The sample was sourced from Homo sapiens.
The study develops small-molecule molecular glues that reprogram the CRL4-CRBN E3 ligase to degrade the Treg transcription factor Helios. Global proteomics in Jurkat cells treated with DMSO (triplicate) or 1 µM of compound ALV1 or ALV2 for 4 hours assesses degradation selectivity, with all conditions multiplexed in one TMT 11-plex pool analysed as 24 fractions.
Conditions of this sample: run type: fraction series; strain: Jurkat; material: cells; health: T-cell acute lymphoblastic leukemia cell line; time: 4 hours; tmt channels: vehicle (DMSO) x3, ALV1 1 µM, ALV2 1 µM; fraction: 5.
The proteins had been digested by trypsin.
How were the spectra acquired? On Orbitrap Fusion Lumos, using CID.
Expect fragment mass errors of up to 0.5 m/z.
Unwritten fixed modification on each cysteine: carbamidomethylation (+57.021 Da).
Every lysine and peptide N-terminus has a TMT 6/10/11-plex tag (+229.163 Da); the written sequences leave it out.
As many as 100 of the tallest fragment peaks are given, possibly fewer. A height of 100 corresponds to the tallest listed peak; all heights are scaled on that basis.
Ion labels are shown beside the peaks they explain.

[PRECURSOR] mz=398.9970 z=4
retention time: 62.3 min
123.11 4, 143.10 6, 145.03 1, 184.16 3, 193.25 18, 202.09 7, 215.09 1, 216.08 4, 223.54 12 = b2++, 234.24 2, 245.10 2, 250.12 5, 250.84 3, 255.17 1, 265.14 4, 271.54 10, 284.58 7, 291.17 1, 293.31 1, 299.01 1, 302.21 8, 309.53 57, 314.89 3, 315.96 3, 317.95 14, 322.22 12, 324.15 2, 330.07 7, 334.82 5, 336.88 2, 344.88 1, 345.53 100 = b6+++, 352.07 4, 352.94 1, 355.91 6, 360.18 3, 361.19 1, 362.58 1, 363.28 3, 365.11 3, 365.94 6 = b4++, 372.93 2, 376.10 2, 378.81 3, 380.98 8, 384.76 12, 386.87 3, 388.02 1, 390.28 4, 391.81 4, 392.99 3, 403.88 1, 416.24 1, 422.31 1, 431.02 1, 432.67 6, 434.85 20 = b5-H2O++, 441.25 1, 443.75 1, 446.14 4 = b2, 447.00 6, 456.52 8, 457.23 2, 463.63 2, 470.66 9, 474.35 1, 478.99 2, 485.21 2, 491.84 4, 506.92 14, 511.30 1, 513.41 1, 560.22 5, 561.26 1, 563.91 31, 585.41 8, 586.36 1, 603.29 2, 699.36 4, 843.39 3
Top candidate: DTRQRFAIK
Assignment confidence: strong, 95%
Modifications: only the fixed ones; Formula: C65[13C]8H123N19[15N]2O18; Intensity explained: 27%; Protein: Microtubule-associated serine/threonine-protein kinase 3 (MAST3, O60307); Position in protein: 388-396; Protein's organism: Homo sapiens; Neutral mass: 1591.959 Da